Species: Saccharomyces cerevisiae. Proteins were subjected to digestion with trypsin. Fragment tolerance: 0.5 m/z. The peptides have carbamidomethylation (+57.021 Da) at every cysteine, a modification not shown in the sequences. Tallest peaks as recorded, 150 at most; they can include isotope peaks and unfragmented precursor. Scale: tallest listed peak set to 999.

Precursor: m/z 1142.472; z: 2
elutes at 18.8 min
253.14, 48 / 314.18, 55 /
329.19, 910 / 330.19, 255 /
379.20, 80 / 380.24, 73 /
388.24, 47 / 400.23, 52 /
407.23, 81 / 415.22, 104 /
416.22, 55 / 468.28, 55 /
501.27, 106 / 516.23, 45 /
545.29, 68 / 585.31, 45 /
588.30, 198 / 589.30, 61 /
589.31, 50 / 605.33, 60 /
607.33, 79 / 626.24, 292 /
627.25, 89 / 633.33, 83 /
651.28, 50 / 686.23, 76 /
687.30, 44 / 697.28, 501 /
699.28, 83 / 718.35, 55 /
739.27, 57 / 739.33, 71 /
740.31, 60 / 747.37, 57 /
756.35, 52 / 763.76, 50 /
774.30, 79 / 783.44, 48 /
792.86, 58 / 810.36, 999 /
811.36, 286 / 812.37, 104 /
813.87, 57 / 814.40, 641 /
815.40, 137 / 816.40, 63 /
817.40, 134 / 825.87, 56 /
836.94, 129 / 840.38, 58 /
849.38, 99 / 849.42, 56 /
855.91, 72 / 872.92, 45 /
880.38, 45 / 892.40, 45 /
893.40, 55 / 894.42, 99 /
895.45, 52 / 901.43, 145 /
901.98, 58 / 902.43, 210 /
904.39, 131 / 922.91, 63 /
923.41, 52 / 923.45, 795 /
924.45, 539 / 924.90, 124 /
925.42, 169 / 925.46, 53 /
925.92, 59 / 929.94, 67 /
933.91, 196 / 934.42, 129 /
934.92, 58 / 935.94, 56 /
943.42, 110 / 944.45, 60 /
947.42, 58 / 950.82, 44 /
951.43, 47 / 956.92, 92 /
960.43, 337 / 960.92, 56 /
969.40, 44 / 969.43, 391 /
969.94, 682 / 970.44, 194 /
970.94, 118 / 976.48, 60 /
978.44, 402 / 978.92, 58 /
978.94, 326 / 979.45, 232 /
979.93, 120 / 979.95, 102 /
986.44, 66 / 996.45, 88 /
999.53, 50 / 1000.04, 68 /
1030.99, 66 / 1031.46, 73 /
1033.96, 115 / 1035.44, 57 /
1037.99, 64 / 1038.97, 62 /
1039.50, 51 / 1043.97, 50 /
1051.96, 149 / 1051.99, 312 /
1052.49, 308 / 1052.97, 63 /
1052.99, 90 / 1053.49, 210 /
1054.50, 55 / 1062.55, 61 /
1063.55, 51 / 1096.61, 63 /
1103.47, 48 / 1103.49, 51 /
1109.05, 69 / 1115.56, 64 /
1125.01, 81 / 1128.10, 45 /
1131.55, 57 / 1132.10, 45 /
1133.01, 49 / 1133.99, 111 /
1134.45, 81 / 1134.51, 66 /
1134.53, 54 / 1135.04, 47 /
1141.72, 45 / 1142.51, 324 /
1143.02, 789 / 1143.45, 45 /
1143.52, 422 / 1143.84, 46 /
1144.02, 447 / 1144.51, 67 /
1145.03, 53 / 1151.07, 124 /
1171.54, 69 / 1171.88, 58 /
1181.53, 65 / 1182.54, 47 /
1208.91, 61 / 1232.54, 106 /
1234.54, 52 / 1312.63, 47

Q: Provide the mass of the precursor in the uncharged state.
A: 2282.929 Da, where the mass equals 2 times (m/z − 1.00728).

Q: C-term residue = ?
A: It is tyrosine (Y).

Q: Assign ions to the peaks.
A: y2 +FY = 329.19, y3 +A = 400.23, y4 +T = 501.27, y5 +S = 588.30, y7 +PE = 814.40, y8 +S = 901.43, y10 +SD = 1103.49, y11 +E = 1232.54, b2 +HD = 253.14, b5 +DEE = 626.24, b6 +A = 697.28, b7 +L = 810.36, b8 +L = 923.45, b9 +E = 1052.49, b10 +E = 1181.53, b18++ = 978.44, b19++ +F = 1051.99, y6-H2O = 699.28, y5 isotope = 589.30, b5 isotope = 627.25, b7 isotope = 811.36, y7 isotope = 815.40, b8 isotope = 924.45, b10 isotope = 1182.54

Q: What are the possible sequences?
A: HDDEEALLEESDSPESTAFY
Reliability: confident
Close rivals: none found

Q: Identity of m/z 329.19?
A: The peak at m/z 329.19 is assigned to y2, which represents the last 2 residues (FY), charge 1+.

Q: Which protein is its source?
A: Calcium-transporting ATPase 2 (PMC1, P38929), residues 1154 to 1173.